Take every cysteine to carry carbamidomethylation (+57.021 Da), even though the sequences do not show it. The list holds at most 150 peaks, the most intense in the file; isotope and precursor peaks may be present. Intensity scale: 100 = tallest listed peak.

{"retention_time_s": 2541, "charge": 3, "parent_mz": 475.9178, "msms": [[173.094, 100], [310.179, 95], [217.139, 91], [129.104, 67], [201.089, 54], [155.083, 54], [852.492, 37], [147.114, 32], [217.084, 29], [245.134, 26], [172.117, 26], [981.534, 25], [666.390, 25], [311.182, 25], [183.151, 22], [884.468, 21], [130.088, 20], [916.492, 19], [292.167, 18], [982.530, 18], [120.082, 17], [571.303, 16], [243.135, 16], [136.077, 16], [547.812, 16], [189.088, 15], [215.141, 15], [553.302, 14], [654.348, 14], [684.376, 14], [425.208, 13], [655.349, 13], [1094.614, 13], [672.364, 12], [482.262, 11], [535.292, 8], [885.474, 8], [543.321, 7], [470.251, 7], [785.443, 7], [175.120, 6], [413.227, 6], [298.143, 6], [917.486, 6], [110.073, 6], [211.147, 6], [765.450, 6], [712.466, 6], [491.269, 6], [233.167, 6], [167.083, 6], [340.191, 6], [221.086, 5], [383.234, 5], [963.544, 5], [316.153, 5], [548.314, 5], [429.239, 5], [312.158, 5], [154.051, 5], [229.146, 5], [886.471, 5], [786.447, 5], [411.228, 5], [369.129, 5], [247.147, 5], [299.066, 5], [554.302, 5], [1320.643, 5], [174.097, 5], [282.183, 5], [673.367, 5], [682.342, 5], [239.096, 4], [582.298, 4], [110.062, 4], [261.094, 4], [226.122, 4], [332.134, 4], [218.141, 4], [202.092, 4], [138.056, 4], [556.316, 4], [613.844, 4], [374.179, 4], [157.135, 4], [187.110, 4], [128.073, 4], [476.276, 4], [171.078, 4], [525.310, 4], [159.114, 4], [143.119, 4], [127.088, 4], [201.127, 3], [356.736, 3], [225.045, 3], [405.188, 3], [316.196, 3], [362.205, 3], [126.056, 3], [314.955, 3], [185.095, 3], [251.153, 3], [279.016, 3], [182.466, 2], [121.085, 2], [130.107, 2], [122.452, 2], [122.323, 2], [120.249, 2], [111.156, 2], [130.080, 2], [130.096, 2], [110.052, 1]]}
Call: AEMLESVIKN[Deamidated]YK
Certainty: almost certain, 99%
Next best: nothing close
Mods: deamidation on N10 | Precursor mass error: +6.6 ppm | Bonds covered: 10 of 11 | Observed mass: 1424.732 Da | Stretches of unproven order: A1-E2
Peaks accounted for:
ion	m/z
y1-H2O	129.104
y1-NH3	130.088
Imm-Y	136.077
y1	147.114
a2	173.094
a2 13C	174.097
b2	201.089
b2 13C	202.092
y2-H2O	292.167
internal ESV-H2O	298.143
y2	310.179
y2 13C	311.182
internal ESV	316.153
b3	332.134
internal EML	374.179
y6++	383.234
y3	425.208
internal LESV	429.239
precursor-NH3+++	470.251
y8-H2O++	482.262
y8++	491.269
y4-H2O	535.292
y9++	547.812
y9++ 13C	548.314
y4	553.302
y4 13C	554.302
y5	666.390
y6	765.450
y7	852.492
y8	981.534
y8 13C	982.530
y9	1094.614

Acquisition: Material from Homo sapiens was analysed. The digest was prepared with trypsin. Note that fragmentation was by HCD.